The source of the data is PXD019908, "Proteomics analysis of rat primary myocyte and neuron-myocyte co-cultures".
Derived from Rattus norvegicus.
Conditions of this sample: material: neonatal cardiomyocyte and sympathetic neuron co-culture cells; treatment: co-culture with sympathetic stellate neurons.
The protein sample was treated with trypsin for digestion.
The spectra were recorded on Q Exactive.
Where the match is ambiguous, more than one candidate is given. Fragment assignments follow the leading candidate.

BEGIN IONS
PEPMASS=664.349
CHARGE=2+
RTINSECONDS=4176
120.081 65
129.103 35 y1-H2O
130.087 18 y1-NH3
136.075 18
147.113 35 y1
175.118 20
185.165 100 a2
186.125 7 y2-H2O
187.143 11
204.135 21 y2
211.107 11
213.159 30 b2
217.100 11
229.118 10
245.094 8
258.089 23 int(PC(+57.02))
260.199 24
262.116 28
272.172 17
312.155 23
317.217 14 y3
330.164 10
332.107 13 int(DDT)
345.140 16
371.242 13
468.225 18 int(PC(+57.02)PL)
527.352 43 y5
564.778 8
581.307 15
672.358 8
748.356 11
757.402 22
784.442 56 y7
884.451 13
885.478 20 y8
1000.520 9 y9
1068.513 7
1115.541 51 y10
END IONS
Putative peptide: IVDDTPC(+57.02)PLLGK
Confidence in the match: secure, 99%
Mods: carbamidomethylation on C7; Elemental formula: C58H98N14O19S; Intensity explained: 57%; Bonds covered: 8 of 11; From protein: Choline transporter-like protein 2 (Slc44a2, B4F795); Protein positions: 395-406; Organism: Rattus norvegicus; Observed mass: 1326.683 Da